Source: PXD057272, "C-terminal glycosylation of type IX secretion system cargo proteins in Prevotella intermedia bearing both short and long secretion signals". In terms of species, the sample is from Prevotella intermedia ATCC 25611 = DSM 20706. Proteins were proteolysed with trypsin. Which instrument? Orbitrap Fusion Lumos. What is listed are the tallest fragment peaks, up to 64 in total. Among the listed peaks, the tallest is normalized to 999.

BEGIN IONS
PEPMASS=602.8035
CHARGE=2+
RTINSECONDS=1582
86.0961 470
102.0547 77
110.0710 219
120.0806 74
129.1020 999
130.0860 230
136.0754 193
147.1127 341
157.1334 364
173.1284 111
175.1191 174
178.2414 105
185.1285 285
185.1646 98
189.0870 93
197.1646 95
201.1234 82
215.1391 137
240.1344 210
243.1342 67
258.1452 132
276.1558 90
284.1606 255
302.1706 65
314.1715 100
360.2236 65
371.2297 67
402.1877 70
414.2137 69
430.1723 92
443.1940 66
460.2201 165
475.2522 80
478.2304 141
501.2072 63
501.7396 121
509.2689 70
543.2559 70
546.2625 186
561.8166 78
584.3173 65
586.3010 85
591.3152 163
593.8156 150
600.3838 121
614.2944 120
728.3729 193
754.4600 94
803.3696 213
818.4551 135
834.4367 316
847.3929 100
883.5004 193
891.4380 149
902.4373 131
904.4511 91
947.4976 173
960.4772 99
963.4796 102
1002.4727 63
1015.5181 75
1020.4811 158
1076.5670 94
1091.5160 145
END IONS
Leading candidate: LAEYHLW[Oxidation]EK, probability 90%
Formula: C57H81N13O16
Monoisotopic mass: 1203.5924 Da
Intensity explained: 57%
Neutral mass: 1203.592 Da
Annotation: 147.11 -> y1, 276.16 -> y2, 478.23 -> y3, 591.32 -> y4, 728.37 -> y5, 891.44 -> y6, 1020.48 -> y7, 1091.52 -> y8, 546.26 -> y8++, 185.13 -> b2, 314.17 -> b3, 614.29 -> b5, 129.10 -> y1-H2O, 130.09 -> y1-NH3, 258.15 -> y2-H2O, 460.22 -> y3-H2O, 1002.47 -> y7-H2O, 501.74 -> y7-H2O++, 157.13 -> a2, 586.30 -> a5, 414.21 -> internal YHL, 430.17 -> internal EYH, 501.21 -> internal AEYH, 543.26 -> internal EYHL, 86.10 -> Imm-L/I, 102.05 -> Imm-E, 110.07 -> Imm-H, 136.08 -> Imm-Y